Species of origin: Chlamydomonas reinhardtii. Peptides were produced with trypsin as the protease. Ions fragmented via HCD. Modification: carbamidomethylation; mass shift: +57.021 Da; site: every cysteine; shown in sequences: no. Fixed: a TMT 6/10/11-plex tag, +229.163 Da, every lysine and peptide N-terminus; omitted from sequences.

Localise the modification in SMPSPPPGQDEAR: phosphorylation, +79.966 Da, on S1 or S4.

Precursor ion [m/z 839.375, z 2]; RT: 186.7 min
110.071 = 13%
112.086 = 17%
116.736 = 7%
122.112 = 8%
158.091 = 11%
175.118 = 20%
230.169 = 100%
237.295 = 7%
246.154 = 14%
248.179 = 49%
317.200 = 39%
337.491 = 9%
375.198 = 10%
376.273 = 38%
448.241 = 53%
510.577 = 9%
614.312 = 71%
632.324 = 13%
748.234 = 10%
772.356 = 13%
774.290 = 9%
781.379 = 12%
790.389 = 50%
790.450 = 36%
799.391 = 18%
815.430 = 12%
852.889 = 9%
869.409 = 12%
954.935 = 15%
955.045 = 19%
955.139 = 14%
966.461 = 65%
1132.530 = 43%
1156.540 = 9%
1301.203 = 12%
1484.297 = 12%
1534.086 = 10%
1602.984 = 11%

Site: S4. Peptide: SMPS[+79.9663]PPPGQDEAR. S4 accounts for b1 at 317.200 and b2 at 448.241, which S1 cannot do.

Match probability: 99%
What each peak is: [(112.09, "R-NH3 immonium"), (158.09, "y1-NH3"), (175.12, "y1"), (230.17, "tag ion"), (246.15, "y2"), (317.20, "b1"), (375.20, "y3"), (448.24, "b2"), (614.31, "b4-H3PO4"), (772.36, "y7"), (790.39, "p-H3PO4++"), (869.41, "y8"), (966.46, "y9"), (1132.53, "y11-H3PO4")]